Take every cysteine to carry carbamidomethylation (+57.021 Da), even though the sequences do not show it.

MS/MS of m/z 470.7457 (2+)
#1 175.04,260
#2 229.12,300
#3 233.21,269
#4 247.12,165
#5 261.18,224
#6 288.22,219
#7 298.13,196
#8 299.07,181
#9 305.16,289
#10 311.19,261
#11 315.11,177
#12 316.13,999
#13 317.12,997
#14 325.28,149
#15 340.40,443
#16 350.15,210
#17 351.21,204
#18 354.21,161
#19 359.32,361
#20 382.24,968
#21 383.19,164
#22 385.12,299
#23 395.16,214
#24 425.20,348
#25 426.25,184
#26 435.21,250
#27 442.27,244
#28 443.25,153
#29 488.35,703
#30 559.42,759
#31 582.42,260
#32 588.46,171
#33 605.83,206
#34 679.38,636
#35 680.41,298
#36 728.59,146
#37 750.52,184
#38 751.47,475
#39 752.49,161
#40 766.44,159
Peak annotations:
ion	m/z
y_1+	175.04
y_2+	288.22
y_3+	359.32
y_4+	488.35
y_5+	559.42
y_6++	316.13
b_3+	311.19
b_4+	382.24
b_6+	582.42
b_8+	766.44
b_5-H2O+	435.21
a_4+	354.21
b_4+ 13C	383.19
Possible peptides:
  (pyro)-QQAAAEALR - 99%
Modified residues: cyclisation to pyroglutamate on the N-terminus; Elemental formula: C39H65N13O14; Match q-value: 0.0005; Protein match: Uncharacterized protein (TCDM_04668, V5BG30); Measured neutral mass: 939.477 Da; Residues whose order the peaks leave open: Q1-A3

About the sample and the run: The sample under study is from Trypanosoma cruzi Dm28c. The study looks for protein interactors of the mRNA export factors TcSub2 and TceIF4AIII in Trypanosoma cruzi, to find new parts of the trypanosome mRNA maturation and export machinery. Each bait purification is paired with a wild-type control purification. Recorded for this sample: strain: Dm28c; treatment: pull-down bait TceIF4AIII. The protease here was trypsin. Acquired on LTQ Orbitrap XL ETD. Expect fragment mass errors of up to 0.5 m/z.